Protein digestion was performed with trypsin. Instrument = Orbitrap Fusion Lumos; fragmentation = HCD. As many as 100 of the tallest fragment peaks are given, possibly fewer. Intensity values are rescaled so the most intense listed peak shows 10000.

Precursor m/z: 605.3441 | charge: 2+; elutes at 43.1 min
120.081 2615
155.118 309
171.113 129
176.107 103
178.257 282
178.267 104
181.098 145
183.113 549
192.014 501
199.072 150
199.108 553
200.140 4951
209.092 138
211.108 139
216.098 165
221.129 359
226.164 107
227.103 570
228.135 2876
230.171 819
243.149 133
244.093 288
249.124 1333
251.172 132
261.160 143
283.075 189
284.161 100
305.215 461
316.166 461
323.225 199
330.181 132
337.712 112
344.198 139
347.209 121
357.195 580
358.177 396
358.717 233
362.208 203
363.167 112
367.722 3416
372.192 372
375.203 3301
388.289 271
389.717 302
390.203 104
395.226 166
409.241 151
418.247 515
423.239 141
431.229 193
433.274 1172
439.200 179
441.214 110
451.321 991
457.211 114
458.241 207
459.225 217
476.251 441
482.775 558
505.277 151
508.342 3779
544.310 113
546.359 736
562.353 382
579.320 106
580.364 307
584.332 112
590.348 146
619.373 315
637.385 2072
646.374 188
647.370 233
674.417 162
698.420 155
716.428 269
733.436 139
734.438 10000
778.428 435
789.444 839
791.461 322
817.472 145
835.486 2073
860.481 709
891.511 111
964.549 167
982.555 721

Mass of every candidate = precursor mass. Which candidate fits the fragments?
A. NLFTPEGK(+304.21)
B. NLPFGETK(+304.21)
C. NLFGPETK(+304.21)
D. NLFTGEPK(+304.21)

Selected: A, NLFTPEGK(+304.21). Match counts for b and y ions: 11 for A, 3 for B, 6 for C and 9 for D.

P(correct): 99%
Explained peaks: 120.081 -> F immonium; 171.113 -> int TP-CO; 181.098 -> int TP-H2O; 199.108 -> int TP; 200.140 -> a2; 209.092 -> int PE-H2O; 211.108 -> b2-NH3; 221.129 -> int FT-CO; 227.103 -> int PE; 228.135 -> b2; 249.124 -> int FT; 261.160 -> int LF; 305.215 -> tag ion; 344.198 -> int LFT-H2O; 347.209 -> a3; 357.195 -> b3-H2O; 358.177 -> b3-NH3; 358.717 -> y4-H2O(2+); 362.208 -> int LFT; 367.722 -> y4(2+); 375.203 -> b3; 409.241 -> y5-H2O(2+); 418.247 -> y5(2+); 451.321 -> y1; 458.241 -> b4-H2O; 459.225 -> b4-NH3; 476.251 -> b4; 482.775 -> y6-H2O(2+); 508.342 -> y2; 619.373 -> y3-H2O; 637.385 -> y3; 716.428 -> y4-H2O; 734.438 -> y4; 817.472 -> y5-H2O; 835.486 -> y5; 964.549 -> y6-H2O; 982.555 -> y6